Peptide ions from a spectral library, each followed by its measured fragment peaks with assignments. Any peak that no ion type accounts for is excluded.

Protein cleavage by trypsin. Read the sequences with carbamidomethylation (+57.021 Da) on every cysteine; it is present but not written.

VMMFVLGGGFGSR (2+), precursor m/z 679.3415
104.053 27 immonium M
120.081 39 immonium F
175.119 9 y(1)
203.121 65 a(2)
213.159 3 VL internal
219.149 4 FV-CO internal
231.116 81 b(2)
247.145 10 FV internal
251.121 22 MF-CO internal
263.088 11 MM internal
279.116 27 MF internal
319.170 4 y(3)
360.228 4 FVL internal
362.155 24 b(3)
378.184 29 MFV internal
410.154 19 MMF internal
481.232 11 a(4)
491.267 4 MFVL internal
509.225 17 b(4)
523.262 3 y(5)
580.282 22 y(6)
620.274 3 y(7)-NH3
637.304 99 y(7)
750.389 100 y(8)
849.456 53 y(9)
996.523 46 y(10)
1127.556 27 y(11)
Posterior probability: 99%

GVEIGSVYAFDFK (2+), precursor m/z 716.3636
102.055 20 immonium E
120.081 19 immonium F
129.102 100 a(2)
130.086 4 y(1)-NH3
136.076 14 immonium Y
147.113 5 y(1)
157.097 65 b(2)
229.118 3 VE internal
235.107 4 YA internal
258.144 9 a(3)
286.140 31 b(3)
294.181 22 y(2)
409.208 13 y(3)
497.204 4 YAFD internal
556.275 9 y(4)
627.313 12 y(5)
790.376 17 y(6)
976.472 4 y(8)
1033.494 27 y(9)
1146.573 5 y(10)
Posterior probability: 99%

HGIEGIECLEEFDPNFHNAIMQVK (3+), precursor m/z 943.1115
195.088 85 b(2)
212.103 43 PN internal
215.139 30 IE-CO internal
243.133 16 IE internal
246.182 46 y(2)
260.107 13 MQ internal
290.161 35 b(3)-H2O
308.172 51 b(3)
356.228 11 y(3)-H2O
357.211 11 y(3)-NH3
359.175 11 MQV internal
385.153 8 IEC-H2O internal
403.165 12 IEC internal
406.162 9 EEF internal
437.212 35 b(4)
494.237 13 b(5)
505.280 49 y(4)
579.324 15 a(6)
607.320 67 b(6)
610.270 10 PNFHN internal
618.361 28 y(5)
736.362 62 b(7)
803.446 41 y(7)
896.392 62 b(8)
940.507 42 y(8)
1009.473 45 b(9)
1138.519 33 b(10)
1267.564 47 b(11)
1281.641 17 y(11)-NH3
1298.663 90 y(11)
1413.689 36 y(12)
1529.651 100 b(13)
Posterior probability: 99%